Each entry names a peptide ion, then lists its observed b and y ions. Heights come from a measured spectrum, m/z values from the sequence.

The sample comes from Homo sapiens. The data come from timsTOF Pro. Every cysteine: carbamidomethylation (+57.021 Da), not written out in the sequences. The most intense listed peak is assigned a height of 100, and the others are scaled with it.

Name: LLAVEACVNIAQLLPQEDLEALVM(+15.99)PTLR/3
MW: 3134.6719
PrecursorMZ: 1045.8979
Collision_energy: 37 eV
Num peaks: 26
397.281 49 b4
458.768 35 y8 2+
486.303 12 y4
523.289 78 y9 2+
526.324 68 b5
597.361 50 b6
633.339 99 y5
732.407 100 y6
757.391 12 b7
814.422 83 y14 2+
845.491 52 y7
856.460 38 b8
870.964 68 y15 2+
916.528 34 y8
970.503 25 b9
991.535 89 y17 2+
1045.571 41 y9
1083.587 56 b10
1083.596 29 y19 2+
1140.617 40 y20 2+
1154.624 36 b11
1158.655 41 y10
1282.682 14 b12
1419.741 68 y25 2+
1508.850 26 b14
1627.836 53 y14

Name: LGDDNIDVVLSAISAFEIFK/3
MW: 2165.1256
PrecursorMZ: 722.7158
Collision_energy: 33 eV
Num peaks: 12
294.181 82 y2
401.167 91 b4
515.210 48 b5
628.294 82 b6
683.376 44 y5
743.321 97 b7
754.413 9 y6
841.445 50 y7
842.389 38 b8
954.529 49 y8
1025.567 100 y9
1225.683 33 y11

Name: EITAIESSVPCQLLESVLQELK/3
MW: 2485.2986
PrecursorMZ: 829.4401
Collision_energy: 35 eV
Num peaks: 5
630.382 38 y5
778.921 100 y13 2+
831.409 70 b8
945.525 43 y8
1058.609 52 y9

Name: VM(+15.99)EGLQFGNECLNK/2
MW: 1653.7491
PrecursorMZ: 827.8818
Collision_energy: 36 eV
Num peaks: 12
261.156 53 y2
376.154 70 b3
534.270 19 y4
546.259 47 b5
663.313 65 y5
674.318 65 b6
821.386 42 b7
834.377 100 y7
878.408 40 b8
981.446 43 y8
1109.504 33 y9
1394.608 36 b12

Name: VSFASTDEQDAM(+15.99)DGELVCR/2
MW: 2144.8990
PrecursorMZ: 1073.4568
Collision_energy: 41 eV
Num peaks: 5
335.150 71 y2
708.320 92 b7
733.366 100 y6
848.393 83 y7
1181.493 32 y10

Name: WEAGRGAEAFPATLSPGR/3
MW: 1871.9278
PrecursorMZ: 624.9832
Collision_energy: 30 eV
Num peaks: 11
387.166 7 b3
429.199 67 b8 2+
464.717 56 b9 2+
508.780 100 y10 2+
600.289 40 b5
622.296 87 b12 2+
728.347 71 b7
729.362 94 b14 2+
821.405 52 b16 2+
857.390 43 b8
1016.552 42 y10

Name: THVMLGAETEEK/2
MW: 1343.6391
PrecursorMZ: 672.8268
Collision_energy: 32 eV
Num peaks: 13
239.114 46 b2
338.182 29 b3
405.198 100 y3
469.223 37 b4
506.246 49 y4
582.307 46 b5
635.288 45 y5
639.328 64 b6
706.325 67 y6
710.365 28 b7
763.347 45 y7
876.431 61 y8
1106.540 47 y10

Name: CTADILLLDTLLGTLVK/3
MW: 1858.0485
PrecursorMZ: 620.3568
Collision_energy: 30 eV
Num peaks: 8
460.313 49 y4
561.234 44 b5
630.419 60 y6
674.318 39 b6
743.503 91 y7
844.550 65 y8
959.577 100 y9
1072.661 70 y10

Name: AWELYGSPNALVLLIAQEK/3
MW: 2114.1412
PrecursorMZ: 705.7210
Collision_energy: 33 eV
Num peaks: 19
387.166 31 b3
404.214 40 y3
475.251 72 y4
500.250 46 b4
588.335 95 y5
654.898 60 y12 2+
663.314 74 b5
701.419 75 y6
720.335 44 b6
807.367 30 b7
808.456 31 y15 2+
814.503 100 y7
913.572 44 y8
929.520 13 y17 2+
1026.656 37 y9
1089.500 46 b10
1202.584 20 b11
1211.736 5 y11
1308.789 46 y12

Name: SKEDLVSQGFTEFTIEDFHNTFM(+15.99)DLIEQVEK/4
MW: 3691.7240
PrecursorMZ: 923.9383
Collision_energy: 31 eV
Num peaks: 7
472.738 100 b9 2+
632.325 53 y5
672.356 40 b6
745.409 41 y6
858.493 35 y7
883.925 70 y14 2+
963.952 89 b17 2+

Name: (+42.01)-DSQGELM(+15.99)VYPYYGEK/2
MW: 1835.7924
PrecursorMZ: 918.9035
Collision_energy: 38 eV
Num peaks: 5
496.240 46 y4
659.304 100 y5
918.387 88 b8
919.420 84 y7
1081.451 42 b9

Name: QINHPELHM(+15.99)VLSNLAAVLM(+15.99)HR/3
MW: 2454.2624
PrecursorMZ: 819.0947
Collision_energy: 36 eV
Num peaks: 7
242.150 73 b2
459.213 59 y3
572.297 28 y4
719.347 100 b6
832.431 31 b7
942.493 65 b17 2+
999.035 64 b18 2+